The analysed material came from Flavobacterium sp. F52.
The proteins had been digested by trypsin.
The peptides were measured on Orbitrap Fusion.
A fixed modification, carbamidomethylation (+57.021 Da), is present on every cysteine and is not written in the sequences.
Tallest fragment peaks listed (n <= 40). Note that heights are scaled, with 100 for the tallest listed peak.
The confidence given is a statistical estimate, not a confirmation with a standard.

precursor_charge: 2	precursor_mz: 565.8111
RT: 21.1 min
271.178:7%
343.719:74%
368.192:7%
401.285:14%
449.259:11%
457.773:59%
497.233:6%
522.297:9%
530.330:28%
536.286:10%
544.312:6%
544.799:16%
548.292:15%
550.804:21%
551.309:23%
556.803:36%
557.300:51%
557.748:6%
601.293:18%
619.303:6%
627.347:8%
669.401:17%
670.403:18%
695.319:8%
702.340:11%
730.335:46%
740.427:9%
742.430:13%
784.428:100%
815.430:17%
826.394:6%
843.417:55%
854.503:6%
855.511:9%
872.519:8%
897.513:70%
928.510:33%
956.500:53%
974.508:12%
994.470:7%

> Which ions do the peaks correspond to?
401.29 y(3)
530.33 y(4)
343.72 y(5)(2+)
457.77 y(7)(2+)
522.30 y(8)(2+)
601.29 b(5)
730.34 b(6)
843.42 b(7)
956.50 b(8)
271.18 y(2)-NH3
669.40 y(5)-NH3
784.43 y(6)-NH3
897.51 y(7)-NH3
449.26 y(7)-NH3(2+)
826.39 b(7)-NH3
702.34 a(6)
815.43 a(7)
928.51 a(8)
556.80 precursor-H2O(2+)
557.30 precursor-NH3(2+)

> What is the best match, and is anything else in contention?
SEIDRELLR (99%)

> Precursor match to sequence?
That is an error of -1.3 ppm, since the calculated m/z is 565.8118.

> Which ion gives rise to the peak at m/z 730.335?
m/z 730.335 is identified as b(6), representing the first 6 residues (SEIDRE), charge 1+.

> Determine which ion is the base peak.
m/z 784.428 is y(6)-NH3: the last 6 residues (DRELLR), charge 1+ after loss of ammonia.

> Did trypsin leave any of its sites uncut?
1 in total, after R5.